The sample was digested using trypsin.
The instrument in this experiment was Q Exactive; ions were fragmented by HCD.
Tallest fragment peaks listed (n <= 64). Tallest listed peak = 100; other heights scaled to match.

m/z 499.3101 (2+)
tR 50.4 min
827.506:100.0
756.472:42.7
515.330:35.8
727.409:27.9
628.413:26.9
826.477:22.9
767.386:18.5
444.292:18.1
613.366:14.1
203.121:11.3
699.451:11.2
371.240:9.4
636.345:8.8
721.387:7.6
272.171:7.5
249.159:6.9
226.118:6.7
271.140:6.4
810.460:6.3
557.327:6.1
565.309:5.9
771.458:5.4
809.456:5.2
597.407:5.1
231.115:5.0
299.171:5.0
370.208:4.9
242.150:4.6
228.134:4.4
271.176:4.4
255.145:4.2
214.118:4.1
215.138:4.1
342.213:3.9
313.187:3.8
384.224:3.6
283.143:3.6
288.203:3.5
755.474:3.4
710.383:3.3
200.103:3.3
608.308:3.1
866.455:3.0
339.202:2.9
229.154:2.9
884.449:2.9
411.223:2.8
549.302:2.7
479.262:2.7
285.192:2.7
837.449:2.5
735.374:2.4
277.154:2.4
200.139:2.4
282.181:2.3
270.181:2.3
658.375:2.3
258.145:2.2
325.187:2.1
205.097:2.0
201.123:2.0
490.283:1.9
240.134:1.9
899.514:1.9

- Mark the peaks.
  y2 at 288.203, y4 at 444.292, y5 at 515.330, y6 at 628.413, y7 at 699.451, y8 at 756.472, y9 at 827.506, b3 at 242.150, b4 at 299.171, b5 at 370.208, y2-17 at 271.176, a5 at 342.213, AGA internal at 200.103, VAG internal at 228.134, GVI internal at 270.181, AGAI internal at 313.187

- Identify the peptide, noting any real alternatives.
  AVAGAIAGVIR (confidence 0.99)

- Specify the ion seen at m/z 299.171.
  Peak m/z 299.171 -> b4: the first 4 residues (AVAG), charge 1+.

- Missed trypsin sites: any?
  No site was missed.